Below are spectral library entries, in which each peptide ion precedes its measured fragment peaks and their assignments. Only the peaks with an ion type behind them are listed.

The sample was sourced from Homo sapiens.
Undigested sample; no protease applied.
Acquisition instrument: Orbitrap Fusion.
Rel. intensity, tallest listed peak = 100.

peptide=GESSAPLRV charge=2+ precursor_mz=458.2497
{102.054, 27.3} [immonium E]
{118.086, 72.1} [y1]
{159.077, 48.2} [a2]
{187.072, 41.8} [b2]
{242.665, 8.0} [y4 2+]
{484.325, 100.0} [y4]
{555.363, 36.2} [y5]
{642.396, 37.4} [y6]
{729.426, 86.8} [y7]
ID confidence: confident

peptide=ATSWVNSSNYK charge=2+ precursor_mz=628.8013
{129.102, 53.1} [y1-H2O]
{130.086, 6.6} [y1-NH3]
{136.076, 4.7} [immonium Y]
{145.097, 7.5} [a2]
{147.113, 6.0} [y1]
{155.082, 7.4} [b2-H2O]
{159.092, 39.6} [immonium W]
{173.092, 8.0} [b2]
{242.114, 10.8} [b3-H2O]
{246.124, 11.8} [int SW-CO]
{274.119, 9.8} [int SW]
{310.175, 11.9} [y2]
{424.219, 11.7} [y3]
{511.252, 13.7} [y4]
{598.286, 25.6} [y5]
{712.327, 100.0} [y6]
{811.396, 82.6} [y7]
{997.476, 33.1} [y8]
{1084.506, 43.7} [y9]
ID confidence: confident

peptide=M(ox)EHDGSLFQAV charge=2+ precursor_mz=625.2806
{101.070, 8.9} [immonium Q]
{110.071, 12.7} [immonium H]
{118.086, 13.9} [y1]
{120.081, 99.5} [immonium F]
{189.124, 23.4} [y2]
{276.134, 15.5} [int FQ]
{414.143, 10.6} [b3]
{673.223, 21.6} [b6]
{758.315, 14.4} [a7]
{768.299, 60.4} [b7-H2O]
{786.305, 100.0} [b7]
{933.379, 56.4} [b8]
ID confidence: confident

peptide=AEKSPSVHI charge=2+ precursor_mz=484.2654
{102.055, 10.7} [immonium E]
{110.071, 73.1} [immonium H]
{173.092, 39.7} [a2]
{185.092, 6.5} [int SP]
{201.087, 10.7} [b2]
{216.134, 5.0} [int KS]
{237.135, 5.3} [int VH]
{251.150, 9.1} [y2-H2O]
{254.114, 9.5} [int SPS-H2O]
{266.149, 5.9} [int PSV-H2O]
{269.161, 100.0} [y2]
{272.124, 5.4} [int SPS]
{284.160, 6.8} [int PSV]
{368.229, 8.8} [y3]
{371.192, 6.2} [int SPSV]
{384.224, 6.9} [y7 2+]
{398.203, 6.9} [b4-H2O]
{416.215, 21.6} [b4]
{421.220, 23.8} [int PSVH]
{455.261, 8.8} [y4]
{534.306, 5.8} [y5-H2O]
{552.315, 66.0} [y5]
{621.335, 9.6} [y6-H2O]
{639.347, 59.2} [y6]
{681.358, 7.5} [b7-H2O]
{699.368, 15.3} [b7]
{749.429, 5.2} [y7-H2O]
{767.442, 29.5} [y7]
{878.473, 7.1} [y8-H2O]
{967.523, 6.6} [p]
ID confidence: confident

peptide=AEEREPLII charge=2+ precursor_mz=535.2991
{102.055, 1.1} [immonium E]
{132.102, 7.9} [y1]
{173.092, 2.9} [a2]
{201.087, 2.6} [b2]
{245.186, 5.7} [y2]
{308.140, 1.5} [b5 2+]
{356.666, 4.3} [b6 2+]
{415.193, 1.3} [int EER]
{486.232, 5.3} [b4]
{512.247, 4.6} [int EREP]
{587.280, 4.5} [a5]
{598.248, 1.4} [b5-NH3]
{615.274, 13.4} [b5]
{712.326, 7.4} [b6]
{797.417, 60.5} [a7]
{825.410, 100.0} [b7]
{869.512, 4.0} [y7]
{910.500, 26.6} [a8]
{938.496, 21.0} [b8]
ID confidence: confident

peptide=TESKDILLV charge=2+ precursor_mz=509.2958
{102.055, 7.6} [immonium E]
{118.086, 28.4} [y1]
{199.181, 10.0} [int IL-CO]
{201.123, 7.5} [int DI-CO]
{203.103, 39.2} [a2]
{216.134, 14.0} [int SK]
{227.176, 6.6} [int IL]
{229.119, 10.2} [int DI]
{231.098, 25.8} [b2]
{231.171, 28.4} [y2]
{313.151, 7.4} [int SKD-H2O]
{331.161, 16.7} [int SKD]
{342.203, 12.3} [int DIL]
{357.213, 7.8} [int KDI]
{385.209, 7.0} [b7-H2O 2+]
{444.246, 29.8} [int SKDI]
{446.223, 6.2} [b4]
{470.299, 15.2} [int KDIL]
{543.241, 22.1} [b5-H2O]
{561.252, 56.1} [b5]
{646.341, 14.2} [a6]
{656.326, 22.4} [b6-H2O]
{674.336, 100.0} [b6]
{759.426, 20.1} [a7]
{769.409, 26.3} [b7-H2O]
{787.421, 74.1} [b7]
{900.507, 6.4} [b8]
ID confidence: confident